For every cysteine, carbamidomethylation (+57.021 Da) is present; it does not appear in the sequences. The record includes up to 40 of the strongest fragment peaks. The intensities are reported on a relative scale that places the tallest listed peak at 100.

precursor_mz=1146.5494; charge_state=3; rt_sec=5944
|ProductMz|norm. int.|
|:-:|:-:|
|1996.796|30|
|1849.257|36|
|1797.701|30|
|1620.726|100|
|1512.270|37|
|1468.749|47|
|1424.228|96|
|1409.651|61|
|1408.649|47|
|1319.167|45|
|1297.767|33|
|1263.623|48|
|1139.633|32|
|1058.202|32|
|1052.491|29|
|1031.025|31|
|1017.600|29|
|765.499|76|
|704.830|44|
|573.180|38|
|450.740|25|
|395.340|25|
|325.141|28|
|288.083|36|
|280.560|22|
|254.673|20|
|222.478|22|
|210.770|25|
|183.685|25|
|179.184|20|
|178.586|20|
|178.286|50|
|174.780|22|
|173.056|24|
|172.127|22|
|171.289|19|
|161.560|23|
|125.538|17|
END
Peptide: DGDESSPILTSFELVKVPDPQMSM[+15.9949]ENLVESK
Confidence: low, 60%
Could also be: -
Precursor neutral mass: 3436.626 Da
Fragment matches:
y9	1052.491
y12	1408.649
y12²⁺	704.830
y14	1620.726
y23²⁺	1319.167
y25²⁺	1424.228
b2	173.056
b3	288.083
b6-H2O	573.180
y12 M+1	1409.651

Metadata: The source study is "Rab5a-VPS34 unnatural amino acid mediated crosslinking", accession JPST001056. Organism(s): Homo sapiens. The study maps where GTP-bound Rab5a binds the human VPS34 lipid kinase complex II, using a Rab5a mutant carrying the crosslinking unnatural amino acid BrCO6K at position 84. Purified VPS34 alone or complex II was incubated with Rab5a-GTP-BrCO6K. The crosslinked gel band near 126 kDa from each reaction was analysed by LC-MS/MS to identify crosslinked residues. Sample details: material: SDS-PAGE gel band of crosslinked product (~126 kDa); treatment: crosslinking with Rab5a(Q79L)-GTP carrying BrCO6K at position 84; crosslinking partner: VPS34 alone. The proteins had been digested by trypsin. Run on Orbitrap Fusion Lumos.